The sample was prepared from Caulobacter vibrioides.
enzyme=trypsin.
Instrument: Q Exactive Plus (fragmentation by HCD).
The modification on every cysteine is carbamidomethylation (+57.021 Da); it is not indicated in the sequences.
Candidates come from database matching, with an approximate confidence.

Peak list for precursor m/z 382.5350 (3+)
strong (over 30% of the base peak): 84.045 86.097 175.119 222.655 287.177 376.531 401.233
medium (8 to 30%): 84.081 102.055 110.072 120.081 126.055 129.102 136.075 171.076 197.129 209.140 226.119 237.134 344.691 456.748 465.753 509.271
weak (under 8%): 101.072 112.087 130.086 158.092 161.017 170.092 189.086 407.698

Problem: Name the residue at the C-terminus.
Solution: That is arginine (R).

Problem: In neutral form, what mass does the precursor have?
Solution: 1144.583 Da, where the mass equals 3 times (m/z − 1.00728).

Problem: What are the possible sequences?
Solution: {"QSELDELRR": 0.99}

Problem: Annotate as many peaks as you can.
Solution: 84.045 = immonium E-H2O, 86.097 = immonium L/I, 101.072 = a1, 102.055 = immonium E, 112.087 = immonium R-NH3, 158.092 = y1-NH3, 175.119 = y1, 222.655 = y3++, 287.177 = y4++, 344.691 = y5++, 376.531 = precursor-H2O+++, 401.233 = y6++, 456.748 = y7-H2O++, 465.753 = y7++, 509.271 = y8++

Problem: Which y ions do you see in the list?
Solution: y1, y3, y4, y5, y6, y7 and y8.

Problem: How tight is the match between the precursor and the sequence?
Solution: Taking 382.5352 as the calculated m/z, the error equals -0.4 ppm.